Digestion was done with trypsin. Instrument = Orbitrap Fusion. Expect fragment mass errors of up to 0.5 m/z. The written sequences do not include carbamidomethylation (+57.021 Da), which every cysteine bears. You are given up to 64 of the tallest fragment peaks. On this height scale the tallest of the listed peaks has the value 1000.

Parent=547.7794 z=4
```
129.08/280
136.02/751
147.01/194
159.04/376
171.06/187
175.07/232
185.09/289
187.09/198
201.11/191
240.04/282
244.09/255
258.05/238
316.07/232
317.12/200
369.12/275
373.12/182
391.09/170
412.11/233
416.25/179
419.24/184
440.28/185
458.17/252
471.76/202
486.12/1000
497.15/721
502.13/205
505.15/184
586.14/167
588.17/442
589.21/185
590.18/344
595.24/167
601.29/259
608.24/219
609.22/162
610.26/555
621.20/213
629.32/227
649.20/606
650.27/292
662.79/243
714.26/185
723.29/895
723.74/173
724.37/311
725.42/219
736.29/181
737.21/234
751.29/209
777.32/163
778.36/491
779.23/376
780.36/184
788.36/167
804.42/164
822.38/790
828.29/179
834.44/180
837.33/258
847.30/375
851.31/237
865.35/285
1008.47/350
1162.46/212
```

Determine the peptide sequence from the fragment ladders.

Converting the precursor at m/z 547.7794 (4+) to neutral mass gives 2187.088 Da.

y series | from C-terminus | start H2O + H+ (19.018):
y1 175.07: +156.05 = R
y3 369.12: +194.05 = a gap consistent with G + H, or P + P
y4 497.15: +128.03 = K/Q
y5 610.26: +113.11 = L/I
y6 723.29: +113.03 = L/I
y7 822.38: +99.09 = V
y8 1008.47: +186.09 = W
Final y -> MH+: 1179.63 = a stretch of undetermined residues

Beginning at a proton (1.007), read the b ions from the N-terminus:
b2 244.09: +243.08 = a gap consistent with D + K/Q, or E + N, or G + W, or R + S
b3 373.12: +129.03 = E
b4 486.12: +113.00 = L/I
b5 649.20: +163.08 = Y
b6 778.36: +129.16 = E
b7 865.35: +86.99 = S

From b 865.35, y 1008.47 and the neutral mass: 315.28 = a gap consistent with E + W

Partial sequence: [243.08 Da]ELYES[315.28 Da]WVLL(K/Q)[194.05 Da]R. Leu and Ile weigh the same, so both are written L.

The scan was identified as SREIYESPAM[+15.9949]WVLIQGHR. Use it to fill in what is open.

243.08 Da is SR, whose residues add up to 243.133.
315.28 Da is PAM[+15.9949], whose residues add up to 315.125.
194.05 Da is GH, whose residues add up to 194.080.
Calculated mass 2187.090 Da; observed 2187.088 Da.

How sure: 99%
Peak assignments:
- 175.07: y1
- 369.12: y3
- 185.09: y3^2+
- 497.15: y4
- 610.26: y5
- 723.29: y6
- 822.38: y7
- 1008.47: y8
- 662.79: y11^2+
- 244.09: b2
- 373.12: b3
- 187.09: b3^2+
- 486.12: b4
- 649.20: b5
- 778.36: b6
- 865.35: b7
- 804.42: y7-H2O
- 847.30: b7-H2O
- 1162.46: b10-H2O
- 458.17: a4
- 621.20: a5
- 837.33: a7 or b14-H2O^2+
- 136.02: imm Y
- 159.04: imm W
- 650.27: b5 M+1